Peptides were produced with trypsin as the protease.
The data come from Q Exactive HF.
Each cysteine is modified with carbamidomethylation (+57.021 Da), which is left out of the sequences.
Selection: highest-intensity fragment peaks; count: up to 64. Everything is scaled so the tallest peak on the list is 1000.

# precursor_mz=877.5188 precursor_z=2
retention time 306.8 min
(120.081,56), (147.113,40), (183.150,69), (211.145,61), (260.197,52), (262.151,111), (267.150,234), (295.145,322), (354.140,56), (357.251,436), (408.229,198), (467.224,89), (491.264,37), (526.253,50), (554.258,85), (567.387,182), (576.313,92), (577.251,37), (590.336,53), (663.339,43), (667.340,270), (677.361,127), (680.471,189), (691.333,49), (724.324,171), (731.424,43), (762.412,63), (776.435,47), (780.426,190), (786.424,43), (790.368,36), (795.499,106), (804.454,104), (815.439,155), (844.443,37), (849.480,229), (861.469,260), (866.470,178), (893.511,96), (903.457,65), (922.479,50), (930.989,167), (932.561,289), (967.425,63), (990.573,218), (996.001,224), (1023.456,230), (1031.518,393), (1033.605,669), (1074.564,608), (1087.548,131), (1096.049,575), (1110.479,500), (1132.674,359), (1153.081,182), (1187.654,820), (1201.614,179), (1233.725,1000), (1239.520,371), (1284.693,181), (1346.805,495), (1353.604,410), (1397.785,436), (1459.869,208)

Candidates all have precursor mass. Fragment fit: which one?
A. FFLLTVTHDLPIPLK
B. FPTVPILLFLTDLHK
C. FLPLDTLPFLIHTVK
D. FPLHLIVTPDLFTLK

Pick A, FFLLTVTHDLPIPLK.

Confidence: 99%
Labelled peaks: 147.11 = y1; 260.20 = y2; 357.25 = y3; 567.39 = y5; 680.47 = y6; 795.50 = y7; 932.56 = y8; 1033.61 = y9; 1132.67 = y10; 1233.73 = y11; 1346.81 = y12; 295.15 = b2; 408.23 = b3; 1074.56 = b9; 1187.65 = b10; 1284.69 = b11; 1397.79 = b12; 267.15 = a2; 183.15 = internal-LP-CO; 211.15 = internal-LP; 354.14 = internal-THD; 467.22 = internal-THDL; 120.08 = immonium F
Probable co-eluting peptide: ETALEFLQDQVLESGNQFEADSR/3 at m/z 876.08, with 262.15 = y2; 691.33 = b6; 724.32 = y6; 1023.46 = y9; 1110.48 = y10; 1239.52 = y11